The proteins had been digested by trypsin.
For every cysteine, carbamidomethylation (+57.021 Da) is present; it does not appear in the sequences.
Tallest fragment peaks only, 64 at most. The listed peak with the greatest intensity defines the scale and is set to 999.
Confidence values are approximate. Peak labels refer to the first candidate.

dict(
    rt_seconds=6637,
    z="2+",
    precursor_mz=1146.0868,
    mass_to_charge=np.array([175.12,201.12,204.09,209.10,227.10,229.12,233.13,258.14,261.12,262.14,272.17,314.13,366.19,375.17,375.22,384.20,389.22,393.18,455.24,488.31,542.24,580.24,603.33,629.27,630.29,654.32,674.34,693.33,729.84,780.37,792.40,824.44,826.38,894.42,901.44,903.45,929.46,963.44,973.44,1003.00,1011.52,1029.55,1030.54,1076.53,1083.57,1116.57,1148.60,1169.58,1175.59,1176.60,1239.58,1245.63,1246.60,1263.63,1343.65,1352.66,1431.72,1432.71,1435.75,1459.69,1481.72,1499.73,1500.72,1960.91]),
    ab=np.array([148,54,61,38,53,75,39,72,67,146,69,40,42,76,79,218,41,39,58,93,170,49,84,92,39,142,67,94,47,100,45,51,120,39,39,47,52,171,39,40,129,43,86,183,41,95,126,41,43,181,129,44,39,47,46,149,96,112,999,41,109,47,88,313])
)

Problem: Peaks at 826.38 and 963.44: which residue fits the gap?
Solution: Difference 137.06, in line with histidine (H) (residue mass 137.06).

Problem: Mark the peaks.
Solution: 262.14 is y2, 314.13 is internal SPE, 366.19 is b3-H2O, 375.22 is y3, 384.20 is b3, 455.24 is b4, 488.31 is y4, 542.24 is internal PESLD, 603.33 is y5, 826.38 is b7, 963.44 is b8, 1011.52 is y9-H2O, 1029.55 is y9, 1076.53 is b9, 1116.57 is y10, 1175.59 is b10

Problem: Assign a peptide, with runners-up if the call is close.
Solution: FVHAENQHLVSPESLDLLDK (prob. 99%)

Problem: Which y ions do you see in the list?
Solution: y2, y3, y4, y5, y9 and y10.

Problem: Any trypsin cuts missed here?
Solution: No.

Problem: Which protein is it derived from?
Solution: non-specific serine/threonine protein kinase (G4VR11), residues 282 to 301.

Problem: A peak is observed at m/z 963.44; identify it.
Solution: You are looking at b8 at m/z 963.44, which corresponds to the first 8 residues (FVHAENQH), charge 1+.